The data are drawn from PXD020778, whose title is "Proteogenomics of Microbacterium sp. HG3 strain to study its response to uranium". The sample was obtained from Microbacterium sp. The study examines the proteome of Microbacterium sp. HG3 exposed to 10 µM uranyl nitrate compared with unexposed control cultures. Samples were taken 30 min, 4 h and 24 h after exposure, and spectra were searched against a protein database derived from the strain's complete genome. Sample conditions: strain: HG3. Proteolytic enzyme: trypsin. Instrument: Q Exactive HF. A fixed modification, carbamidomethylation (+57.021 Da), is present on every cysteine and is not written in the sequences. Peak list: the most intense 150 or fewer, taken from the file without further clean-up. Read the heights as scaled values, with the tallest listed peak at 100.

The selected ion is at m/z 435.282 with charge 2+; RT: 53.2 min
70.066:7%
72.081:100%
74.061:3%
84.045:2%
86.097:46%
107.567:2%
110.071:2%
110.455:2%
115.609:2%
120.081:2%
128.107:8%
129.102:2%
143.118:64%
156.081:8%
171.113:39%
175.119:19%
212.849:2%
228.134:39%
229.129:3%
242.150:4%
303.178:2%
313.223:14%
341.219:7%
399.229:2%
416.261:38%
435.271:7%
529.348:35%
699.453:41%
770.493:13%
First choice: VAGLIGLAR (almost certain, 99%)
Modifications: none
Formula: C39H72N12O10
Theoretical neutral mass: 868.5494 Da
Share of listed intensity explained: 90%
Cleavages seen: 6 of 8
Precursor neutral mass: 868.549 Da
Explained peaks: {"72.081": "Imm-V", "86.097": "Imm-L/I", "143.118": "a2", "171.113": "b2", "175.119": "y1", "228.134": "b3", "229.129": "y2-NH3", "242.150": "int(AGL)", "313.223": "a4", "341.219": "b4", "399.229": "y4-NH3", "416.261": "y4", "529.348": "y5", "699.453": "y7", "770.493": "y8"}